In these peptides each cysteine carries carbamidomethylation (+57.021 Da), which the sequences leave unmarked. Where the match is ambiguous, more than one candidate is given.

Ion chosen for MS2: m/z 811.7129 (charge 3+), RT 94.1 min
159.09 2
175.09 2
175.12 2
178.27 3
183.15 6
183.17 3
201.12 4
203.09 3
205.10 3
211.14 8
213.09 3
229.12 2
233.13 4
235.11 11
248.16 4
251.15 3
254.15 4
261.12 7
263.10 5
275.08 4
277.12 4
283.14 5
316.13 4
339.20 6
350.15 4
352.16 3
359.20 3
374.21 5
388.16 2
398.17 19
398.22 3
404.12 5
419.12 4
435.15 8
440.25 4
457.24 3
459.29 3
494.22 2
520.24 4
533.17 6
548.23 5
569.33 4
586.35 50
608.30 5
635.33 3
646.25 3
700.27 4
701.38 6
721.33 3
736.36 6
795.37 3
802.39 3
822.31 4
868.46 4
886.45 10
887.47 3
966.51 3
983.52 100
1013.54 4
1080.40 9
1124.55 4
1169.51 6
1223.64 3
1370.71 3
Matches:
* DFGDINCEELASVPGQDPLQTK 90%
Mods: only the fixed ones; Calculated monoisotopic mass: 2432.1166 Da; Precursor error: +0.1 ppm; Backbone bonds with an ion: 10 of 21; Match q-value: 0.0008
Assigned peaks:
248.16 → y2
586.35 → y5
701.38 → y6
886.45 → y8
983.52 → y9
263.10 → b2
435.15 → b4
548.23 → b5
822.31 → b7
1080.40 → b9
359.20 → y3-NH3
569.33 → y5-NH3
868.46 → y8-H2O
1223.64 → y12-NH3
235.11 → a2
520.24 → a5
183.15 → int(PL-CO)
201.12 → int(DI-CO)
205.10 → int(FG)
211.14 → int(PL)
213.09 → int(DP)
229.12 → int(DI)
254.15 → int(VPG)
275.08 → int(NC)
283.14 → int(PGQ)
339.20 → int(PLQ)
388.16 → int(INC)
398.17 → int(PGQD)
404.12 → int(NCE)
419.12 → int(CEE)
440.25 → int(PLQT)
533.17 → int(NCEE)
608.30 → int(PGQDPL)

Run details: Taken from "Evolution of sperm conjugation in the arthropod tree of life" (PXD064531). Proteins were cut into peptides with trypsin. The instrument used was Orbitrap Fusion Lumos.